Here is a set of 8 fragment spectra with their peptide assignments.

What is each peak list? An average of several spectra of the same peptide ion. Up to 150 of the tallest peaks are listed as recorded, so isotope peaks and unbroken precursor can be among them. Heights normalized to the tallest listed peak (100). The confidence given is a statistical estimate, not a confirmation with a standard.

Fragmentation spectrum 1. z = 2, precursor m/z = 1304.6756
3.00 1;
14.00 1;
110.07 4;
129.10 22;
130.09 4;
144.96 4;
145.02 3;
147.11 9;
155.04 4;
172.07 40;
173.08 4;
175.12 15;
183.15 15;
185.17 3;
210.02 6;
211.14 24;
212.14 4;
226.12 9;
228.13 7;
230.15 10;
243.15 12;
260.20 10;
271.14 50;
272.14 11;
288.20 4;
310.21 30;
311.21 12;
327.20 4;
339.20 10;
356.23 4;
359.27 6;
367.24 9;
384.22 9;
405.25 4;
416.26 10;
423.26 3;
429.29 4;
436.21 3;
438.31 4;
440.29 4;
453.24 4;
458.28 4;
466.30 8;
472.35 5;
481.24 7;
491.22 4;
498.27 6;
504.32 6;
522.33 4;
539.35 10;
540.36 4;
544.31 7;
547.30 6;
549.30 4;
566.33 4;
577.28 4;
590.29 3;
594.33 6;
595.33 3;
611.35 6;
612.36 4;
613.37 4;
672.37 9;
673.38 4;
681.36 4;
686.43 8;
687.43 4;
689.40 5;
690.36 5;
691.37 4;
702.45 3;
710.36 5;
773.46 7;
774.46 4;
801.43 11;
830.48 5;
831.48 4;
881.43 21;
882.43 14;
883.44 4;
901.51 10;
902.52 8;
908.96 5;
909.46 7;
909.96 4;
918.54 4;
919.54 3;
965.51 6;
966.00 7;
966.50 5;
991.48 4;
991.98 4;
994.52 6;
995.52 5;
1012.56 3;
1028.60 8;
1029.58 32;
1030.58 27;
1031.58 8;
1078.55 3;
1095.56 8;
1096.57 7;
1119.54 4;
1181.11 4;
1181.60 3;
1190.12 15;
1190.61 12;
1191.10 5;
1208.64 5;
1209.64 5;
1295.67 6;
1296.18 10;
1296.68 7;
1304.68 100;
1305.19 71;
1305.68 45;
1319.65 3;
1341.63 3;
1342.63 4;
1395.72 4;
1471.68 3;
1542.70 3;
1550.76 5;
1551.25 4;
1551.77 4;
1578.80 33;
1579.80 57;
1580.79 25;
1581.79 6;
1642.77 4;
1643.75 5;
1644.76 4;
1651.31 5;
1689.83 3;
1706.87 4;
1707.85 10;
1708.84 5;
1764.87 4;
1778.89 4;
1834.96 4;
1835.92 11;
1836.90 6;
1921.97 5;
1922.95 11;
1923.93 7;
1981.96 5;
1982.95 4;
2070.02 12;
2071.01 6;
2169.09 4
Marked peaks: y1 175.12; y2 288.20; y4 416.26; y5 547.30; y6 710.36; y8 881.43; y9 994.52; y10 1095.56; y11 1208.64; y15 1578.80; y16 1707.85; y17 1778.89; y18 1835.92; y19 1922.95; y20 2070.02; y21 2169.09; y23^2 1190.12; b2 230.15; b3 327.20; b4 440.29; b5 539.35; b6 686.43; b7 773.46; b8 830.48; b9 901.51; y10-17 1078.55; y16-18 1689.83; y18-18^2 909.46; y23-18^2 1181.11; b2-18 212.14; b4-17 423.26; b5-17 522.33; b10-18 1012.56; parent-18^2 1295.67; parent^2 1304.68; internal PIV 310.21; internal KPIV 438.31; internal PIVFS 544.31; internal PIV 13C 311.21; b5 13C 540.36; b6 13C 687.43; b7 13C 774.46; b8 13C 831.48; y8 13C 882.43; y8 13C2 883.44; b9 13C 902.52; y18-18^2 13C 909.96; y9 13C 995.52; y10 13C 1096.57; y23-18^2 13C 1181.60; y23^2 13C 1190.61; y23^2 13C2 1191.10; y11 13C 1209.64; parent-18^2 13C 1296.18; parent-18^2 13C2 1296.68; parent^2 13C 1305.19; parent^2 13C2 1305.68; y15 13C 1579.80; y15 13C2 1580.79; y15 13C3 1581.79; y16 13C 1708.84; y18 13C 1836.90; y19 13C 1923.93; y20 13C 2071.01
Likeliest peptide: TKPIVFSGAQ(+0.98)PSGELTIGNYMGALR (90%); TKPIVFSGAQPSGELTIGN(+0.98)YMGALR (10%)
Localization is not certain.
Calculated monoisotopic mass: 2607.3367 Da

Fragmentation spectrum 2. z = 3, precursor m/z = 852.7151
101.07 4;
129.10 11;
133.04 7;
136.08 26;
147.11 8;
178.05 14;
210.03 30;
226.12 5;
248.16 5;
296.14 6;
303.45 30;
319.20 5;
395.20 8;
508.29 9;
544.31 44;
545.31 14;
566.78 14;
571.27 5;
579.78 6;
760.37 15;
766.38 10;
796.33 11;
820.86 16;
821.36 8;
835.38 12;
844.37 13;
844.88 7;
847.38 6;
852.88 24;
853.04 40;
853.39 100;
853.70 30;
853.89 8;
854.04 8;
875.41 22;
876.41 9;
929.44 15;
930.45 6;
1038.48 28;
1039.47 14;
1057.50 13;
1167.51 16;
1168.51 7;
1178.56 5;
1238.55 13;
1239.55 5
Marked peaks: y1 147.11; y2 248.16; y3 319.20; y5 544.31; y7 760.37; y8 875.41; y9 1038.48; y10 1167.51; y11 1238.55; b3 296.14; b4 395.20; b5 508.29; b8 766.38; b9 929.44; b10 1057.50; b11^2 579.78; y1-18 129.10; b11-17^2 571.27; internal PQ 226.12; imm. Q 101.07; imm. C(cam) 133.04; imm. Y 136.08; y5 13C 545.31; y8 13C 876.41; b9 13C 930.45; y9 13C 1039.47; y10 13C 1168.51; y11 13C 1239.55
Likeliest peptide: TGHVINSGYQTC(+57.02)AEYDTDPQATK (99%)
Calculated monoisotopic mass: 2555.1234 Da

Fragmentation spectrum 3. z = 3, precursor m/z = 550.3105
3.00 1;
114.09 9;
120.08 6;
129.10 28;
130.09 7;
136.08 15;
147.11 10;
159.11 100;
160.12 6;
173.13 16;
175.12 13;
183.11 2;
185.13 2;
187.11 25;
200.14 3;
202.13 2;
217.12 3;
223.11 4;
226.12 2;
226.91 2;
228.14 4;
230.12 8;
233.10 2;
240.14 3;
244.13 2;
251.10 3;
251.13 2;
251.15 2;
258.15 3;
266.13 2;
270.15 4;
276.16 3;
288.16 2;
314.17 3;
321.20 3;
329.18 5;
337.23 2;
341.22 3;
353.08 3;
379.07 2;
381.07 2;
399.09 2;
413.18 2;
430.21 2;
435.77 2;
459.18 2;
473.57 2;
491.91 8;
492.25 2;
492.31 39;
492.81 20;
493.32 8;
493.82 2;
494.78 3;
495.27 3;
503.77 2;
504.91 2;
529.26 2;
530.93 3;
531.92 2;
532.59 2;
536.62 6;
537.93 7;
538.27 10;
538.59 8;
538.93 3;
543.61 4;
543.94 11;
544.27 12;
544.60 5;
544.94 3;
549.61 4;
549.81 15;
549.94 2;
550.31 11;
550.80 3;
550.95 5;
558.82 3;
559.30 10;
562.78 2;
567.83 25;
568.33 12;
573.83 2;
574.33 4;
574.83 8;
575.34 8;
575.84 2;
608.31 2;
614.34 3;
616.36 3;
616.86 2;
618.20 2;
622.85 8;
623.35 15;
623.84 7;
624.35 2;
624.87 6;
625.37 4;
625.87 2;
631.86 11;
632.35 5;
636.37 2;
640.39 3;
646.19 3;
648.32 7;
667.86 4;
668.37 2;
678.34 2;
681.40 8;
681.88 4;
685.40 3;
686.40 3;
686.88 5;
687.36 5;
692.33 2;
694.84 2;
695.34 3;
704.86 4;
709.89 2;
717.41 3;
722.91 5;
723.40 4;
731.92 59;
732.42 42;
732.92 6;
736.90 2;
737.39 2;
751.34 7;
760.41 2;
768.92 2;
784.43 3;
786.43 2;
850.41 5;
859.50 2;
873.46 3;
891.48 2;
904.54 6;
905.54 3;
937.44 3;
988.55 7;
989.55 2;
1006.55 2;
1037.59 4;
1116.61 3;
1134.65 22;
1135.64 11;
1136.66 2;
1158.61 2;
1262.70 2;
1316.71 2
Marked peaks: y1 147.11; y2 276.16; y4 559.30; y6 784.43; y8 1037.59; y9 1134.65; y9^2 567.83; y10 1262.70; y10^2 631.86; y11^2 681.40; y12^2 731.92; b2 187.11; b3 288.16; y1-18 129.10; y1-17 130.09; y2-18 258.15; y3-17^2 223.11; y9-18^2 558.82; y10-18^2 622.85; y10-17^2 623.35; y12-18^2 722.91; y12-17^2 723.40; b3-18 270.15; a2 159.11; parent^3 550.31; internal VQ-28 200.14; internal QP 226.12; internal VQ 228.14; internal TVQ 329.18; internal PWE 413.18; a2 13C 160.12; y9^2 13C 568.33; y10-17^2 13C 623.84; y10-17^2 13C2 624.35; y10^2 13C 632.35; y12^2 13C 732.42; y12^2 13C2 732.92; y9 13C 1135.64; y9 13C2 1136.66
Likeliest peptide: SVTVQPPRPKPWEK (99%)
Calculated monoisotopic mass: 1647.9097 Da

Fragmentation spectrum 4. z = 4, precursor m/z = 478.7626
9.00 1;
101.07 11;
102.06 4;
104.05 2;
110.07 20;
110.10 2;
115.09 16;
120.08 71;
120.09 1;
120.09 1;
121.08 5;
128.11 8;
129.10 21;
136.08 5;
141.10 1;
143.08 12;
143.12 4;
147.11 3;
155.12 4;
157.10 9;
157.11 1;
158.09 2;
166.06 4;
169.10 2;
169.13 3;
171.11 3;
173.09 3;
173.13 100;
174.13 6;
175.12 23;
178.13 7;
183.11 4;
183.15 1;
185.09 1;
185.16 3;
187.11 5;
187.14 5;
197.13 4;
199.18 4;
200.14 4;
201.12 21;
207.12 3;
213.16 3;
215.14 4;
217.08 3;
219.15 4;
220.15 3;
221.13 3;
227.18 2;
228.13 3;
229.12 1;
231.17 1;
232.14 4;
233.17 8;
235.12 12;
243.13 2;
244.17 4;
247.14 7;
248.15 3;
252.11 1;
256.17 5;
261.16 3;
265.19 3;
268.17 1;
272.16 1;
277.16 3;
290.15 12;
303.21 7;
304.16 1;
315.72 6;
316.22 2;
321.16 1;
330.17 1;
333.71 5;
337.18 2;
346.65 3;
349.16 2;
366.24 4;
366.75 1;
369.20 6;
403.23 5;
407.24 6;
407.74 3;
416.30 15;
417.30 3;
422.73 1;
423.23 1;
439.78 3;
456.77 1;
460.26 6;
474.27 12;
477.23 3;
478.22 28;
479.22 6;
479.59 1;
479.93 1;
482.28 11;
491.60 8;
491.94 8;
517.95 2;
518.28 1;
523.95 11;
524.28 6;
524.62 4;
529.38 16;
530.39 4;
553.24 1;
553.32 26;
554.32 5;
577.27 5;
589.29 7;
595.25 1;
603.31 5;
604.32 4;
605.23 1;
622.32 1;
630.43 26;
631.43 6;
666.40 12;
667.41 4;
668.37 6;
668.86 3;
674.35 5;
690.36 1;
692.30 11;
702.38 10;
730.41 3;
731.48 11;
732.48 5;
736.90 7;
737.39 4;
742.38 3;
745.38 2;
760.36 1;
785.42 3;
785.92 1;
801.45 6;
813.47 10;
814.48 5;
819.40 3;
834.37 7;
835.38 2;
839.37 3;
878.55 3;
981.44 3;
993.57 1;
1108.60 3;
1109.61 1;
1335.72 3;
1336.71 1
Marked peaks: y1 175.12; y2 303.21; y3 416.30; y4 529.38; y4^2 265.19; y5 630.43; y5^2 315.72; y6 731.48; y6^2 366.24; y7 878.55; y7^2 439.78; y8 993.57; y9 1108.60; y11 1335.72; y11^2 668.37; y12^2 736.90; y12^3 491.60; y13^2 785.42; y13^3 523.95; y16^3 604.32; b2 201.12; b3 272.16; y1-18 157.11; y1-17 158.09; y3-17^2 200.14; b2-18 183.11; a2 173.13; a3 244.17; internal AA-28 115.09; internal AP-28 141.10; internal AA 143.08; internal VA-28 143.12; internal AP 169.10; internal VA 171.11; internal TL-28 187.14; internal TL-18 197.13; internal LL-28 199.18; internal PH-28 207.12; internal TL 215.14; internal LL 227.18; internal NL 228.13; internal LD 229.12; internal PH 235.12; internal HN 252.11; internal PHN 349.16; internal PHNLD 577.27; internal PHNLDD 692.30; imm. H 110.07; imm. F 120.08; imm. F 13C 121.08; a2 13C 174.13; y5^2 13C 316.22; y6^2 13C 366.75; y3 13C 417.30; y12^3 13C 491.94; y13^3 13C 524.28; y13^3 13C2 524.62; y4 13C 530.39; y5 13C 631.43; y11^2 13C 668.86; y6 13C 732.48; y12^2 13C 737.39; y13^2 13C 785.92; y9 13C 1109.61; y11 13C 1336.71
Likeliest peptide: TVAAPHNLDDFTTLLKR (99%)
Calculated monoisotopic mass: 1911.0214 Da

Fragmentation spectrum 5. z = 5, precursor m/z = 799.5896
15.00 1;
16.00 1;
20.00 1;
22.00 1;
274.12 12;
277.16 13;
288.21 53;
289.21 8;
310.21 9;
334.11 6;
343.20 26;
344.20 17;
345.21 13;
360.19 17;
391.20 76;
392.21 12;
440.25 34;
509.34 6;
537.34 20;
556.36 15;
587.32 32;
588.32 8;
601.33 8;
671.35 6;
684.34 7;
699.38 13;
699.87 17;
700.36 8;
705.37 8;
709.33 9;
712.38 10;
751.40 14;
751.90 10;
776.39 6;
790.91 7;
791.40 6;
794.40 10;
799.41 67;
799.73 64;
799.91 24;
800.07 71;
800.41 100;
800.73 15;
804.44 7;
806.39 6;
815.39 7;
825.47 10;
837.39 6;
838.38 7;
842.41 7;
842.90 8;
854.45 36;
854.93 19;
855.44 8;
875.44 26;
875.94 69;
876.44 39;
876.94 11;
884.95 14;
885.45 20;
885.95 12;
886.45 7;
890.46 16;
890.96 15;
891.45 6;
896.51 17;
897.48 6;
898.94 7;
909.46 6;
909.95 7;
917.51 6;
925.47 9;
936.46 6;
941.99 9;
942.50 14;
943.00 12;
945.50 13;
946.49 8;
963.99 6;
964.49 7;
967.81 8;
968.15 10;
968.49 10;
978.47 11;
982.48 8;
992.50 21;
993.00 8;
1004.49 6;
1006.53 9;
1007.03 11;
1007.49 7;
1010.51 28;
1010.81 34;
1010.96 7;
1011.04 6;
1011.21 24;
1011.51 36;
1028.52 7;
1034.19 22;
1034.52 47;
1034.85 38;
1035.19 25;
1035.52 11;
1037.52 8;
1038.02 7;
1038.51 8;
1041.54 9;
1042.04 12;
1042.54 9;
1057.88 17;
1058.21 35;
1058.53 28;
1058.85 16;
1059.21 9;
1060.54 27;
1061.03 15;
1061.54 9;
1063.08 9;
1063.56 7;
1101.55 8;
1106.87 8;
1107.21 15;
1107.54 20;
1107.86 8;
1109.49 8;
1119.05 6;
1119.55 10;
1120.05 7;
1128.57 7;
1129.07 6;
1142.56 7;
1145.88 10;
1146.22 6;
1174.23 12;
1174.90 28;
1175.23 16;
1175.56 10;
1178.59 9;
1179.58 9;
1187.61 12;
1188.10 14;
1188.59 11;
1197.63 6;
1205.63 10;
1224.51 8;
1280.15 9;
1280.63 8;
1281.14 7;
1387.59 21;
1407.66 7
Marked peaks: y2 288.21; y12^2 671.35; y17^2 963.99; y18^2 1037.52; y19^2 1119.05; y20^2 1187.61; y22^2 1280.15; y25^3 967.81; y27^3 1010.51; y28^3 1034.19; y29^3 1057.88; y30^3 1106.87; b4 343.20; b20^2 1034.52; b22^2 1119.55; b33^3 1174.23; y6-18 684.34; y7-18^2 391.20; y18-18^2 1028.52; y20-18^2 1178.59; b11-18 1004.49; internal AAM 274.12; internal MSD 334.11; y2 13C 289.21; y17^2 13C 964.49; y25^3 13C 968.15; y25^3 13C2 968.49; y18^2 13C 1038.02; y18^2 13C2 1038.51; y29^3 13C 1058.21; y29^3 13C2 1058.53; y29^3 13C3 1058.85; y30^3 13C 1107.21; y30^3 13C2 1107.54; y30^3 13C3 1107.86; b22^2 13C 1120.05; y20^2 13C 1188.10; y20^2 13C2 1188.59
Likeliest peptide: TVAAMSDFAAGANIDGKHYFGINWDRDVATPEVADIR (90%)
Calculated monoisotopic mass: 3992.9115 Da

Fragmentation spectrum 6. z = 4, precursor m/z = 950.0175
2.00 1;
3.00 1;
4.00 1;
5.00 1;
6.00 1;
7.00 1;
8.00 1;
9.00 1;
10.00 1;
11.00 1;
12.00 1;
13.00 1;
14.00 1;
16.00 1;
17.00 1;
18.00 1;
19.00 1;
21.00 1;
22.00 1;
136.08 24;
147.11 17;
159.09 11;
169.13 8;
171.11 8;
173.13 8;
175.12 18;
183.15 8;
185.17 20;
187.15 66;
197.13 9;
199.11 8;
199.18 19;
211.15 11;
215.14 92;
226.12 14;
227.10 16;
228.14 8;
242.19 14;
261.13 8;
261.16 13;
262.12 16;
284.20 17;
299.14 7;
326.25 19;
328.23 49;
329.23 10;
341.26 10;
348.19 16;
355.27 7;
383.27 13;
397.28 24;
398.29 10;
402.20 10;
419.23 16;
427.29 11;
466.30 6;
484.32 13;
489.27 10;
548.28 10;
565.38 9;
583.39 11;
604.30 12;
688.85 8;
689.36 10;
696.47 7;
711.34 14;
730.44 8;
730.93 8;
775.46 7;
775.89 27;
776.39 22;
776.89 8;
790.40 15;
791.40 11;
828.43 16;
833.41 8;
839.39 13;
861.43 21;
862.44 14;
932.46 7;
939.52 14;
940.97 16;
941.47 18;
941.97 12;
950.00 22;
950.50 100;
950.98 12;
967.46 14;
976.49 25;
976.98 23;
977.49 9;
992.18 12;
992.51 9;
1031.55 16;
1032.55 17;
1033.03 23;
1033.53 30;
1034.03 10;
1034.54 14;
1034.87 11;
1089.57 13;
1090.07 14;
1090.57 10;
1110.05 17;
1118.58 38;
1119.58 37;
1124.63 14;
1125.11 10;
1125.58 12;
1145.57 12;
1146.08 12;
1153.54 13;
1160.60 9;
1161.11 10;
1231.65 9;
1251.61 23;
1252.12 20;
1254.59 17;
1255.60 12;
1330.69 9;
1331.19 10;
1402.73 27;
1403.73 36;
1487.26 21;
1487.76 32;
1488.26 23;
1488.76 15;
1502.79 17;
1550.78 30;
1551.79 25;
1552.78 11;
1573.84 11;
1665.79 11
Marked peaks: y1 147.11; y3 261.16; y4 348.19; y5 419.23; y6 548.28; y7 711.34; y8 839.39; y9 967.46; y10 1153.54; y11 1254.59; y14 1550.78; y14^2 775.89; y15 1665.79; y15^2 833.41; y17^2 940.97; y18^2 976.49; y19^2 1033.03; y20^2 1089.57; y21^2 1125.11; y22^2 1160.60; y26^2 1330.69; y29^2 1487.26; b2 215.14; b3 328.23; b4 427.29; b5 484.32; b6 583.39; b7 696.47; y5-17 402.20; y17-17^2 932.46; b2-18 197.13; b5-18 466.30; b6-18 565.38; b15-18^2 730.44; b15-17^2 730.93; a2 187.15; internal PE-28 199.11; internal PE 227.10; internal IK 242.19; internal LLV 326.25; internal VIK 341.26; internal LLVG 383.27; imm. Y 136.08; imm. W 159.09; b3 13C 329.23; y14^2 13C 776.39; y14^2 13C2 776.89; y17^2 13C 941.47; y17^2 13C2 941.97; y18^2 13C 976.98; y18^2 13C2 977.49; y19^2 13C 1033.53; y19^2 13C2 1034.03; y19^2 13C3 1034.54; y20^2 13C 1090.07; y20^2 13C2 1090.57; y22^2 13C 1161.11; y11 13C 1255.60; y26^2 13C 1331.19; y29^2 13C 1487.76; y29^2 13C2 1488.26; y29^2 13C3 1488.76; y14 13C 1551.79; y14 13C2 1552.78
Likeliest peptide: TLLVGVIKPESPATAAAILASKDPAKTWQQYEASGGK (99%)
Calculated monoisotopic mass: 3796.0411 Da

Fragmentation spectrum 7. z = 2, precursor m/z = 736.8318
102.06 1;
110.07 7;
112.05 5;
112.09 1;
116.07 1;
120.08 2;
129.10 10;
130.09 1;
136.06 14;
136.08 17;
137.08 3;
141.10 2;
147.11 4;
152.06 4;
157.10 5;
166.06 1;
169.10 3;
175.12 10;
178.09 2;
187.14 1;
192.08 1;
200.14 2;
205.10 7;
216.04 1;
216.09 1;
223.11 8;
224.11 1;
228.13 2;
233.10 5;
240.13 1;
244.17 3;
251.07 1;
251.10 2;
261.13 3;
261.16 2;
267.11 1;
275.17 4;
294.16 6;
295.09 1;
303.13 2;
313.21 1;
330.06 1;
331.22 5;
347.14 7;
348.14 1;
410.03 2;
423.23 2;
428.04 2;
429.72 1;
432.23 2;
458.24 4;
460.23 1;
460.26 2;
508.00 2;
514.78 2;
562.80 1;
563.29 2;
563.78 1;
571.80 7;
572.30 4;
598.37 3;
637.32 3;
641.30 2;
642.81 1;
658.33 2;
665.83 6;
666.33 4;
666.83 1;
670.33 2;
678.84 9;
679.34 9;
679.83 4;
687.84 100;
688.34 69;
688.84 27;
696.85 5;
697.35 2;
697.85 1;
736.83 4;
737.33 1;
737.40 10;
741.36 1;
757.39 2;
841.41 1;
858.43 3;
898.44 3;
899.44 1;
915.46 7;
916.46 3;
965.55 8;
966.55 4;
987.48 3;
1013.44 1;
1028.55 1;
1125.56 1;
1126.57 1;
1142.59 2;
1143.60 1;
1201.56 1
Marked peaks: y1 175.12; y2 331.22; y3 460.26; y8 1013.44; b2 233.10; b3 347.14; b4 460.23; y2-18 313.21; y5-98 658.33; y6-98 757.39; y7-98 858.43; y7-98^2 429.72; y8-98 915.46; y8-98^2 458.24; y9-98 1028.55; y9-98^2 514.78; y10-98 1142.59; y10-98^2 571.80; y11-98^2 637.32; a2 205.10; a4 432.23; parent-98^2 687.84; parent^2 736.83; internal NL-28 200.14; internal NL 228.13; imm. E 102.06; imm. R-17 112.09; b3 13C 348.14; y10-98^2 13C 572.30; parent-98^2 13C 688.34; parent-98^2 13C2 688.84; parent^2 13C 737.33; y8-98 13C 916.46; y10-98 13C 1143.60
Likeliest peptide: TMNLGTVS(+79.97)EERR (95%)
Calculated monoisotopic mass: 1471.6490 Da

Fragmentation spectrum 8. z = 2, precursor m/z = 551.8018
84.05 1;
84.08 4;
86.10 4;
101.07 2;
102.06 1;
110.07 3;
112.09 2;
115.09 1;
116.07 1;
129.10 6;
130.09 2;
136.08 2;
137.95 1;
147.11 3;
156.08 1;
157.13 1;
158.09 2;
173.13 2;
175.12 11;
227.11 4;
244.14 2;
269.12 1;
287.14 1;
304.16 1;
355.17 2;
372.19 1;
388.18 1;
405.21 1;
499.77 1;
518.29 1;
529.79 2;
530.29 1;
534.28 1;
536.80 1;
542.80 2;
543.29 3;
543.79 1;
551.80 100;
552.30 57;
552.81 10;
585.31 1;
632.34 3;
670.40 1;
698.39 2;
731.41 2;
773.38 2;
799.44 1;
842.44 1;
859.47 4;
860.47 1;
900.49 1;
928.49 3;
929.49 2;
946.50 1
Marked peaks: y1 175.12; y2 304.16; y3 405.21; y4 518.29; y5 632.34; y6 731.41; y7 859.47; b2 244.14; b5 585.31; b6 698.39; b7 799.44; b8 928.49; y1-17 158.09; y2-17 287.14; y3-17 388.18; y7-17 842.44; y8-17^2 499.77; b2-17 227.11; b3-17 355.17; a6 670.40; a8 900.49; parent-18^2 542.80; parent-17^2 543.29; parent^2 551.80; imm. E-18 84.05; imm. L/I 86.10; imm. Q 101.07; imm. E 102.06; imm. R-17 112.09; parent-17^2 13C 543.79; parent^2 13C 552.30; parent^2 13C2 552.81; y7 13C 860.47; b8 13C 929.49
Likeliest peptide: SRQVNLTER (99%)
Calculated monoisotopic mass: 1101.5891 Da

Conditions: The sample was obtained from Escherichia coli. For these spectra the fragmentation method was HCD.